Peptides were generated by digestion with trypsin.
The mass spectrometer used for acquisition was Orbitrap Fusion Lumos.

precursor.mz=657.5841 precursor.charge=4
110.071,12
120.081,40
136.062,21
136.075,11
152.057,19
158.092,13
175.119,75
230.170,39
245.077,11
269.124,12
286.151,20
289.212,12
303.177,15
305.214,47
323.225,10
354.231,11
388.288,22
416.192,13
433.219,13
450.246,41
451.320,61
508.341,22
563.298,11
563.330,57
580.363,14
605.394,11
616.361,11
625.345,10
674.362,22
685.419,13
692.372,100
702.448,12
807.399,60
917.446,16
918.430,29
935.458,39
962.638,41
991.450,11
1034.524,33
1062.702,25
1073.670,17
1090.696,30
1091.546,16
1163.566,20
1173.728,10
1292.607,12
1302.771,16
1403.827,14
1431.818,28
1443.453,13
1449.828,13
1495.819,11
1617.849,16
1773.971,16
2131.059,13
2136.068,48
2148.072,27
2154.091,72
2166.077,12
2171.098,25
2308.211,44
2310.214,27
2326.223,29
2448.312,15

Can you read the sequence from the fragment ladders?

The precursor m/z of 657.5841 at charge 4+ translates to a neutral mass of 2626.307 Da.

y series, C-terminal residue first, counted from water plus a proton (19.018):
y1 175.119: +156.101 = R
y2 303.177: +128.058 = Q
y3 450.246: +147.069 = F
y4 563.330: +113.084 = L/I
y5 692.372: +129.042 = E
y6 807.399: +115.027 = D
y7 935.458: +128.059 = Q
y8 1034.524: +99.066 = V
y9 1163.566: +129.042 = E
y10 1292.607: +129.041 = E
Last y ion to whole peptide (MH+): 1334.71 = a stretch that the mass alone does not identify

That gives [gap 1334.71]EEVQDELFQR; these steps do not settle the rest. Leu and Ile weigh the same, so both are written L.

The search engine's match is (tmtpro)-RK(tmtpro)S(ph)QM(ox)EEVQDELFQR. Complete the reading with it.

1334.71 = (tmtpro)-RK(tmtpro)S(ph)QM(ox) (calculated 1334.703)
Peptide mass: 2626.307 Da (calculated).

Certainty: very strong, 99%
Fragment ions: 692.372: y5; 175.119: y1; 807.399: y6; 563.330: y4; 305.214: intact tag; 450.246: y3; 962.638: b3-H3PO4; 120.081: immonium F; 935.458: y7; 1034.524: y8; 1090.696: b4-H3PO4; 918.430: y7-NH3; 674.362: y5-H2O; 1163.566: y9; 286.151: y2-NH3; 917.446: y7-H2O; 303.177: y2; 433.219: y3-NH3; 158.092: y1-NH3; 1292.607: y10; 245.077: internal-DE; 1495.819: b7-H3PO4